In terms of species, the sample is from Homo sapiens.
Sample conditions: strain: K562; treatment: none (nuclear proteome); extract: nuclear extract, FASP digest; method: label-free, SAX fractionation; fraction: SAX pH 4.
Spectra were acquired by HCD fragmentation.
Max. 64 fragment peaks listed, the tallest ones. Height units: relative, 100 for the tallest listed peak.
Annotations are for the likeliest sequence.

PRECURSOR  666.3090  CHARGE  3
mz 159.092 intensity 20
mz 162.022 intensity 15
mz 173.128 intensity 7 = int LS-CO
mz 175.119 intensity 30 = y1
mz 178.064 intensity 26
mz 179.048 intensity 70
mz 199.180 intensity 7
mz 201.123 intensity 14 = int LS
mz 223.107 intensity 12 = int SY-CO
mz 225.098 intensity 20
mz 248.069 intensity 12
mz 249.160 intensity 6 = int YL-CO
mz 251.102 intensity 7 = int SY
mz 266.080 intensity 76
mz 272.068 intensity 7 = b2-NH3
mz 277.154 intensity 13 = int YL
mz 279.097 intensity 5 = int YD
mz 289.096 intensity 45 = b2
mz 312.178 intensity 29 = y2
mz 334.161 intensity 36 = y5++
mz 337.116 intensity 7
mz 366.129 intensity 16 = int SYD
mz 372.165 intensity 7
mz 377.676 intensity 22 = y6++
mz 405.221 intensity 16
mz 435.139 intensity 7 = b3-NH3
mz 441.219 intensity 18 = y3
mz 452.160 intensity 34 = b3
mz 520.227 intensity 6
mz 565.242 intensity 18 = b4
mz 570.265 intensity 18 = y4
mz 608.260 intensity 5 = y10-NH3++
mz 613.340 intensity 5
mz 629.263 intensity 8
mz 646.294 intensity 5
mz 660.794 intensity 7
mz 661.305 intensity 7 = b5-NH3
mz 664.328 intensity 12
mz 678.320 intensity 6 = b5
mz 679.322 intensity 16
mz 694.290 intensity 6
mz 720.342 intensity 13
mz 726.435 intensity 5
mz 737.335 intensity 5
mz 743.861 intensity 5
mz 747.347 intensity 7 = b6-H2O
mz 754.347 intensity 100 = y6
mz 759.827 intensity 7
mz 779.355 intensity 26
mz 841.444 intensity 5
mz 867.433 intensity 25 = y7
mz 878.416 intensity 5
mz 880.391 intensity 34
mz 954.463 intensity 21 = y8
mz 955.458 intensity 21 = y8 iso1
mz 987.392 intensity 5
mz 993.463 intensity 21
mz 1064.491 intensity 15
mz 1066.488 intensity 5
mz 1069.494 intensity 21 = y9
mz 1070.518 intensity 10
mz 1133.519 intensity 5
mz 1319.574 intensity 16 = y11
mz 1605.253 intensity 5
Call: C[+57.0215]QYLLSYDSLSPEEHR
Assignment confidence: firm
Modifications: carbamidomethylation on C1
Formula: C86H129N23O30S
Precursor mass error: +2.8 ppm
Source protein: Protein Jumonji (JARID2, Q92833)
Protein positions: 702-717
Organism: Homo sapiens